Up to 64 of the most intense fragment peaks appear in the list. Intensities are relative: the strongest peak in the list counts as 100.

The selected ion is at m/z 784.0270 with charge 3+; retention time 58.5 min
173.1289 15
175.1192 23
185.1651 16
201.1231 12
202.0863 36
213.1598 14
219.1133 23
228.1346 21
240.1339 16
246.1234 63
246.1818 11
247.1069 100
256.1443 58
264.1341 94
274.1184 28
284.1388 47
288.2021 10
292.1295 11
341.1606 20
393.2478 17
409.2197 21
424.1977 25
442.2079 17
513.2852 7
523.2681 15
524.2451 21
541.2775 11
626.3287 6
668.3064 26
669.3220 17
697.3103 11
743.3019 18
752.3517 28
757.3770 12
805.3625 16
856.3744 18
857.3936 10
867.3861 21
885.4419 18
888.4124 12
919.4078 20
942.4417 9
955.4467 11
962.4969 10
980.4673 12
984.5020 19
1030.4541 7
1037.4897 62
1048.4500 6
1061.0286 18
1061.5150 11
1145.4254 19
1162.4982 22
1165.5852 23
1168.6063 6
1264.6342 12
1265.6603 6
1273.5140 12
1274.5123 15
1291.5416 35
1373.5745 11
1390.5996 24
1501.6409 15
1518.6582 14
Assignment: QYPWGTVQVENENHC(cam)DFVK (almost certain, 99%)
Modifications: carbamidomethylation on C15
Monoisotopic mass: 2349.0484 Da
Mass error: +4.6 ppm
Explained intensity: 33%
Cleavages seen: 12 of 18
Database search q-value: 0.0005
Protein: Septin (DPMN_159526, A0A9D4IMX2)
Residues: 277-295
Order not shown by the fragments: Q1-Y2, P3-W4, G5-V7, C15-D16, V18-K19
Peak identities: y2 at 246.1818 | a2 at 264.1341 | b2-H2O at 274.1184 | b2 at 292.1295 | internal PWG at 341.1606 | y3 at 393.2478 | internal PWGT at 442.2079 | internal PWGTV at 541.2775 | y5 at 668.3064 | y6 at 805.3625 | y15 2+ at 888.4124 | y7 at 919.4078 | b8-H2O at 942.4417 | y8-H2O at 1030.4541 | y8 at 1048.4500 | y9 at 1162.4982 | y10-H2O at 1273.5140 | y10-NH3 at 1274.5123 | y10 at 1291.5416 | y11-NH3 at 1373.5745 | y11 at 1390.5996 | y12-NH3 at 1501.6409 | y12 at 1518.6582

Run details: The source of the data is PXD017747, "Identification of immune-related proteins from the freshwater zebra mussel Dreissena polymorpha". Taxonomy: Dreissena polymorpha. Enzyme: trypsin. Data acquired on Q Exactive HF.